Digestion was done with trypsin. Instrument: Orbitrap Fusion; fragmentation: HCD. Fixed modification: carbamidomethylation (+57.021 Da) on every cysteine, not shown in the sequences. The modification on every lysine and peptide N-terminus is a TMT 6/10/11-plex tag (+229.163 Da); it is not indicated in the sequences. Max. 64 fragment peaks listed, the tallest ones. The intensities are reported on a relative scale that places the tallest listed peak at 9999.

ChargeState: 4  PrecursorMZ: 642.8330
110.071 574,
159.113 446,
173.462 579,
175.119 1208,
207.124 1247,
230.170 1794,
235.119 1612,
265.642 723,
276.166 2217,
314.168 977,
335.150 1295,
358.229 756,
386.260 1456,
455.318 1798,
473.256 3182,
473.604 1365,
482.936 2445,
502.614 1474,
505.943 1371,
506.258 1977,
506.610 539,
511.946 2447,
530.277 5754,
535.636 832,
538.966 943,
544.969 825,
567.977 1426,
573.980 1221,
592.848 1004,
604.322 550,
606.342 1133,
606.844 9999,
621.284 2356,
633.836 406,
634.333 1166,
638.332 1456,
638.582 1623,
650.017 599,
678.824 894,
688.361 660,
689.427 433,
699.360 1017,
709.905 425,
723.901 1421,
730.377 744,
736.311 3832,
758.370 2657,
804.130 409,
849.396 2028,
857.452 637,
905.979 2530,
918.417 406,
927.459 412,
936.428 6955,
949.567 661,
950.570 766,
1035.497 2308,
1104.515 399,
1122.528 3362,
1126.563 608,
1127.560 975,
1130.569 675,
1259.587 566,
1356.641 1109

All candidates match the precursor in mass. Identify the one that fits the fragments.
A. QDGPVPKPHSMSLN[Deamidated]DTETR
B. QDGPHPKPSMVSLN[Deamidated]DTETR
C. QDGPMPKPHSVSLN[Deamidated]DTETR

Choice C, QDGPMPKPHSVSLN[Deamidated]DTETR.

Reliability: confident, 99%
Peak annotations: y1 175.119, y2 276.166, y4 506.258, y5 621.284, y6 736.311, y7 849.396, y8 936.428, y9 1035.497, y10 1122.528, y11 1259.587, y12 1356.641, y12++ 678.824, y13++ 857.452, y14++ 905.979, y14+++ 604.322, y17+++ 699.360, b1 358.229, b2 473.256, b3 530.277, b5 758.370, b7++ 606.844, b9++ 723.901, b9+++ 482.936, b10+++ 511.946, b11+++ 544.969, b12+++ 573.980, b14+++ 650.017, b15+++ 688.361, y8-H2O 918.417, y10-H2O 1104.515, a5 730.377, parent-H2O++++ 638.332, parent-NH3++++ 638.582, internal PH-CO 207.124, internal PH 235.119, internal PK 455.318, internal PKPH 689.427, imm. H 110.071, whole tag 230.170